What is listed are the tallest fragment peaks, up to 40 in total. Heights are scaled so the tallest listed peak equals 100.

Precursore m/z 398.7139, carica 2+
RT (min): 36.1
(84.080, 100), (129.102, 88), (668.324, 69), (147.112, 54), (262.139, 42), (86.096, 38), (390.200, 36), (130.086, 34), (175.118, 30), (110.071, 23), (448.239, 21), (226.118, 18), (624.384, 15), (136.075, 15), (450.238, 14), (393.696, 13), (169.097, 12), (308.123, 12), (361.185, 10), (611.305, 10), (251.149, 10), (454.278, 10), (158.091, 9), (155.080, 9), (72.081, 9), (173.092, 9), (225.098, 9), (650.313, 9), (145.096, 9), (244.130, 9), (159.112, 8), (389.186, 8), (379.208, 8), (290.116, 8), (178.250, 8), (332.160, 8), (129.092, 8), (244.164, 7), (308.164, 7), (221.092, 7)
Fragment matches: y1 +K = 147.112, y2 +D = 262.139, y4 +SV = 448.239, y5 +Y = 611.305, y6 +G = 668.324, b6 = 650.313, y1-H2O = 129.102, y1-NH3 = 130.086, y2-H2O = 244.130, b2-NH3 = 169.097, b3-NH3 = 332.160, precursor-NH3++ = 390.200, int. GYS-H2O = 290.116, int. GYS = 308.123, immonium V = 72.081, immonium K-NH3 = 84.080, immonium Y = 136.075
Proposed peptide: KGYSVDK, probability 99%
Matched intensity: 65% | Bond coverage: 5 of 6 | Residues the ladder does not order: S4-V5

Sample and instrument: Experimental condition: organism: Saccharomyces cerevisiae. The sample was digested using trypsin. Spectra were acquired by HCD fragmentation.